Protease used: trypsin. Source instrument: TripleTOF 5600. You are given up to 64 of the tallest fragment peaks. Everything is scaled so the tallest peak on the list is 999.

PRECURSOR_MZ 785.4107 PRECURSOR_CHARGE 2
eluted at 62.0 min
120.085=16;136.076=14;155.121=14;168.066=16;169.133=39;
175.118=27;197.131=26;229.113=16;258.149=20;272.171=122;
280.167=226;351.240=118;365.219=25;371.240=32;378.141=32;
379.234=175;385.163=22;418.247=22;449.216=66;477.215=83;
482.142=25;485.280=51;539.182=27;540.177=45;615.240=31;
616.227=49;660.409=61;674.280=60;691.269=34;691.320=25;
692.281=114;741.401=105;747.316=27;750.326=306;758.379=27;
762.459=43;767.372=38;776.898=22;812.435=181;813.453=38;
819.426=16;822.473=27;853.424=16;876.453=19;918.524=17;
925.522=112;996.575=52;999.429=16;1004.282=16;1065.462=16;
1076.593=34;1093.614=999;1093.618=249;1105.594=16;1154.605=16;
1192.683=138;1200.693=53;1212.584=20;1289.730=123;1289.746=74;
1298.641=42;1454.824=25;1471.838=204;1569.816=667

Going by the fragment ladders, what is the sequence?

Since the precursor at m/z 785.4107 has charge 2+, its neutral mass is 1568.807 Da.

Take water plus a proton (19.018) as the start and read the y series from the C-terminus:
y1 175.118: +156.100 = R
y2 272.171: +97.053 = P
y3 371.240: +99.069 = V
y4 485.280: +114.040 = N
y6 741.401: +256.121 = perhaps Q + Q
y7 812.435: +71.034 = A
y8 925.522: +113.087 = L/I
y9 996.575: +71.053 = A
y10 1093.614: +97.039 = P
y11 1192.683: +99.069 = V
y12 1289.730: +97.047 = P
Difference between MH+ and the last y ion: 280.08 = residues left unassigned

Start at 1.007 (a proton) and follow the b series from the N-terminus:
b ion 378.141: +377.134 = residues left unassigned
b ion 477.215: +99.074 = V
b ion 758.379: +281.164 = residues left unassigned
b ion 1298.641: +540.262 = residues left unassigned
Whole peptide (MH+, less water) minus the last b ion: 253.16 = maybe P + R; order not shown

What the steps support is <280.08>PVPALA<256.121>NVPR; they leave the rest open. Each L may be isoleucine.

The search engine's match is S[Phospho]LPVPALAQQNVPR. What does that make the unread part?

280.08: S[Phospho]L, 280.082 by calculation
256.121: QQ, 256.117 by calculation
Whole peptide: calculated 1568.808 Da, measured 1568.807.

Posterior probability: 99%
Annotated peaks: y10 1093.614; precursor 1569.816; b3-H3PO4 280.167; y7 812.435; b4-H3PO4 379.234; y11 1192.683; y12 1289.730; y2 272.171; y8 925.522; y6 741.401; b4 477.215; a4 449.216; b7-H3PO4 660.409; b12-H3PO4 1200.693; y9 996.575; y4 485.280; b12 1298.641; y10-NH3 1076.593; y3 371.240; b3 378.141; y1 175.118; b7 758.379; internal PVPA 365.219; precursor-NH3(2+) 776.898